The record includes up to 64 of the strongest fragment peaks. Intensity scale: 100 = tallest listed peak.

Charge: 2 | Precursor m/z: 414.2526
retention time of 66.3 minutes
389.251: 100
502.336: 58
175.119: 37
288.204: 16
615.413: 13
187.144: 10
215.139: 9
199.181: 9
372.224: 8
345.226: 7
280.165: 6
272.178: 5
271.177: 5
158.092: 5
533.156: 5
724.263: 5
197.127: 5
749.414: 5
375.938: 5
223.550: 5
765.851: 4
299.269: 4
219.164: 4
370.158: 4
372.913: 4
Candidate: [-17.0265]-QTIITLR (99%)
Modifications: cyclisation to pyroglutamate on the N-terminus
Elemental formula: C37H66N10O11
Mass error: -0.7 ppm
Intensity explained: 79%
Bonds covered: 5 of 6
Protein: Ras GTPase-activating-like protein IQGAP2 (Iqgap2, Q3UQ44)
Residues: 232-238
Protein's organism: Mus musculus
Neutral mass: 826.491 Da
Ion assignments: y1-NH3 (158.09), y1 (175.12), internal-TI-CO (187.14), internal-TI-H2O (197.13), internal-TI (215.14), y2-NH3 (271.18), y2 (288.20), y3-NH3 (372.22), y3 (389.25), y4 (502.34), y5 (615.41)

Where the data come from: Species sampled: Mus musculus. Experimental condition: strain: CD-1 IGS. Enzymatic digestion was performed using trypsin. Tandem mass spectra were obtained on Orbitrap Fusion.